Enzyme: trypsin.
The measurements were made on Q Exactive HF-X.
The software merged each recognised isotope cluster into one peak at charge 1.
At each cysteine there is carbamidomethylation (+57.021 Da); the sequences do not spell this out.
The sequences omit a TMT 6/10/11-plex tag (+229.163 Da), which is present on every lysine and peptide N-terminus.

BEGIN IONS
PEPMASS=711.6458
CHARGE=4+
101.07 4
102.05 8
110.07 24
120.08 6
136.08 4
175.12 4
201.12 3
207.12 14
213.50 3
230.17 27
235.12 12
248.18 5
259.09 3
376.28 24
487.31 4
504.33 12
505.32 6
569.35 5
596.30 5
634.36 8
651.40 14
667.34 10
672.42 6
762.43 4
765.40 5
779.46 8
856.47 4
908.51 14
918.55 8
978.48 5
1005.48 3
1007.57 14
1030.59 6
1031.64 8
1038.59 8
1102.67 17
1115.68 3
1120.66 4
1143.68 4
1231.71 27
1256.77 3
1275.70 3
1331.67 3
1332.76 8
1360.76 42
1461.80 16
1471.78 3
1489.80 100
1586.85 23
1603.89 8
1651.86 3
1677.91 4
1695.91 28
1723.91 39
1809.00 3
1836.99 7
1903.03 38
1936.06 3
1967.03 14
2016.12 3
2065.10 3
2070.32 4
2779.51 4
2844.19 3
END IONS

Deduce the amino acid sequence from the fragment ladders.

The neutral mass is 2842.554 Da for the 4+ precursor at m/z 711.6458.

From the C-terminus, the y series, with water plus one proton (19.018) as its origin:
y1 376.28: +357.26 = K(+229.16)
y2 504.33: +128.05 = Q
y3 651.40: +147.07 = F
y4 779.46: +128.06 = Q
y5 908.51: +129.05 = E
y6 1007.57: +99.06 = V
y7 1120.66: +113.09 = L/I
Going from the last y ion to the whole peptide (MH+): 1722.90 = an unread stretch

b ladder (N-terminus first), start = proton (1.007):
b ion 918.55: +917.54 = an unread stretch
b ion 1031.64: +113.09 = L/I
b ion 1102.67: +71.03 = A
b ion 1231.71: +129.04 = E
b ion 1360.76: +129.05 = E
b ion 1489.80: +129.04 = E
b ion 1586.85: +97.05 = P
b ion 1723.91: +137.06 = H
b ion 1836.99: +113.08 = L/I
b ion 1936.06: +99.07 = V
b ion 2065.10: +129.04 = E

These steps get as far as (917.54 Da)LAEEEPHLVEQFQK, leaving the gaps open. Any L could be I.

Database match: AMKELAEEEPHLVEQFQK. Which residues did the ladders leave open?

The gap of 917.54 is [TMT6plex]-AMK[TMT6plex]E, calculated 917.541.
The peptide's calculated mass is 2842.551 Da.

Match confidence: very high
Peak annotations: {"376.28": "y1", "504.33": "y2", "651.40": "y3", "779.46": "y4", "908.51": "y5", "1007.57": "y6", "1120.66": "y7", "918.55": "b4", "1031.64": "b5", "1102.67": "b6", "1231.71": "b7", "1360.76": "b8", "1489.80": "b9", "1586.85": "b10", "1723.91": "b11", "1836.99": "b12", "1936.06": "b13", "2065.10": "b14", "487.31": "y2-NH3", "762.43": "y4-NH3", "1471.78": "b9-H2O", "1332.76": "a8", "1461.80": "a9", "1695.91": "a11", "1809.00": "a12", "207.12": "PH-CO internal", "235.12": "PH internal", "259.09": "EE internal", "101.07": "immonium Q", "102.05": "immonium E", "110.07": "immonium H", "120.08": "immonium F", "230.17": "intact tag"}